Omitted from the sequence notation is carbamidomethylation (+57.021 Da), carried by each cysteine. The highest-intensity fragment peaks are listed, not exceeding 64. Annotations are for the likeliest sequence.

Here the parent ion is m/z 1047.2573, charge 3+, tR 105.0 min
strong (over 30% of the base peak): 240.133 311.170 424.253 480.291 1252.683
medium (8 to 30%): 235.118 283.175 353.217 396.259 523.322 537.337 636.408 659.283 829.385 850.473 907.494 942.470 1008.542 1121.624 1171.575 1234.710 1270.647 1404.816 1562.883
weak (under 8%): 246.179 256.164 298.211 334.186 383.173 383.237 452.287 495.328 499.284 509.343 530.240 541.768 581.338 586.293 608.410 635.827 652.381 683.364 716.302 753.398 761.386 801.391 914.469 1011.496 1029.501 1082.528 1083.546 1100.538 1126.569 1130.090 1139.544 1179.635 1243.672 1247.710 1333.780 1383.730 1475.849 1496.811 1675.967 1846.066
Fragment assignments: int PAA = 240.133, y2 = 246.179, int AAI = 256.164, int PAAA = 311.170, int PHV = 334.186, int AAIP = 353.217, int PPGM = 383.173, y3 = 383.237, int PAAAI = 424.253, b5 = 452.287, y4 = 480.291, a6 = 495.328, b6 = 523.322, int PPGMF = 530.240, y5 = 581.338, a7 = 608.410, b7 = 636.408, y6 = 652.381, int PPGMFE = 659.283, y8 = 850.473, y9 = 907.494, y10 = 1008.542, y11 = 1121.624, y12 = 1234.710, y25-H2O²⁺ = 1243.672, y25²⁺ = 1252.683, y13 = 1333.780, y14 = 1404.816, y15 = 1475.849, y16 = 1562.883, y17 = 1675.967, y19 = 1846.066
Best match: LVPAAAIPPGMFEGLLSAAVLLTGPTATPHVK [0.99]
Theoretical neutral mass: 3138.7515 Da | Matched intensity: 70% | Protein match: YhdP central domain-containing protein (NITMOv2_3250, A0A0K2GFA7) | Organism: Nitrospira moscoviensis | Precursor neutral mass: 3138.750 Da

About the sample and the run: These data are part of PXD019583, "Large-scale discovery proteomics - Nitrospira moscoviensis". Sample species: Nitrospira moscoviensis. For digestion, trypsin was used. The instrument in this experiment was Q Exactive.